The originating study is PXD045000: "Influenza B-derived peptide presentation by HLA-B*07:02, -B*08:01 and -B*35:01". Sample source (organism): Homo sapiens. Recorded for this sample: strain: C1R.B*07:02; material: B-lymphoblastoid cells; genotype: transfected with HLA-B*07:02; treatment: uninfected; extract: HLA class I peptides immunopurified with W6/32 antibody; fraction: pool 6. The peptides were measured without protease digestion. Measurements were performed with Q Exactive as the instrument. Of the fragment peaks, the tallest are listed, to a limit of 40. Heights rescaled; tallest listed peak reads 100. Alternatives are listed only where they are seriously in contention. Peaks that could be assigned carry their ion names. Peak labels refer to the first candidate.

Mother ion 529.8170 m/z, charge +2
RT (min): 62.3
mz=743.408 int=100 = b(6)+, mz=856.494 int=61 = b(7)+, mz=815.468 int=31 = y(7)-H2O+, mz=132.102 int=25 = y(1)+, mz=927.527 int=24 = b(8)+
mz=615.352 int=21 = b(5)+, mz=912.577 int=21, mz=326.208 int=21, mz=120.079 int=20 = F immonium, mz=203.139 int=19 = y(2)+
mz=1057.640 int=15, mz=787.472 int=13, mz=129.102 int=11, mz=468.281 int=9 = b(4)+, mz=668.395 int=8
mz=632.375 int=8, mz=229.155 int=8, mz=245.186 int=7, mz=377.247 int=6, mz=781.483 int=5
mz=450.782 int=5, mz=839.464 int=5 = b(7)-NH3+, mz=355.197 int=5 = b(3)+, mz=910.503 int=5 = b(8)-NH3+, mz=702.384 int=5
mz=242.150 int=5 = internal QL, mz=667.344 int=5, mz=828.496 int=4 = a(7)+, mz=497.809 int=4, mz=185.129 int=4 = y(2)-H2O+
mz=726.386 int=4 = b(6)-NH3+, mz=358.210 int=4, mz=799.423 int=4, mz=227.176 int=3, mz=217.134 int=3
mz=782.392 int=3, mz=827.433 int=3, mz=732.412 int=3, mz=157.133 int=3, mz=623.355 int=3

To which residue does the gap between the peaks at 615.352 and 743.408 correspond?
The gap amounts to 128.056; the matching residue is glutamine (Q) at residue mass 128.059.

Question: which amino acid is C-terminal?
Leucine or isoleucine, written L/I.

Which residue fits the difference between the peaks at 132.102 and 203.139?
Observed 71.037, residue mass 71.037, matched to alanine (A).

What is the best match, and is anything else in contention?
KPELFQLAL
Chance of being right: 0.99

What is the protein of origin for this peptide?
Pecanex-like protein 4 (PCNX4, Q63HM2), residues 1015 to 1023.

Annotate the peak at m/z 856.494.
The peak at m/z 856.494 is assigned to b(7)+, which represents the first 7 residues (KPELFQL), charge 1+.